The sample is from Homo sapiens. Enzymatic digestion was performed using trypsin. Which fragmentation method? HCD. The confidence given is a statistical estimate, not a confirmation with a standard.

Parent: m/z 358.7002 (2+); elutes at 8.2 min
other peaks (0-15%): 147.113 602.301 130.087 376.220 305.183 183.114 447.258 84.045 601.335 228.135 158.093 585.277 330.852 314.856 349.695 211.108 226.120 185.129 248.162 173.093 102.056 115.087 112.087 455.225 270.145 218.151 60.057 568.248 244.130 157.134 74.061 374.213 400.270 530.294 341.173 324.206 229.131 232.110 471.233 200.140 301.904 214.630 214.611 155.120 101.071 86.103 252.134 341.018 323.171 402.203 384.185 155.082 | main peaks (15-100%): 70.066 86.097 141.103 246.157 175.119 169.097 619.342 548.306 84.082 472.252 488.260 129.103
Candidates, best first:
* PATAAGTK (99%)
PTMs: none
Formula: C30H53N9O11
Theoretical neutral mass: 715.3865 Da
Error: -0.8 ppm
Cleavages seen: 7 of 7
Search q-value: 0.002
From protein: Histone H1.3 (H1-3, P16402)
Species: Homo sapiens
Matched peaks: 70.07 immonium P | 74.06 immonium T | 84.08 immonium K-NH3 | 129.10 y1-H2O | 130.09 y1-NH3 | 141.10 a2 | 147.11 y1 | 155.08 AT-H2O internal | 169.10 b2 | 173.09 AT internal | 226.12 ATA-H2O internal | 244.13 ATA internal | 248.16 y2 | 252.13 b3-H2O | 270.15 b3 | 305.18 y3 | 323.17 b4-H2O | 349.70 precursor-H2O(2+) | 376.22 y4 | 447.26 y5 | 530.29 y6-H2O | 548.31 y6 | 601.34 y7-H2O | 619.34 y7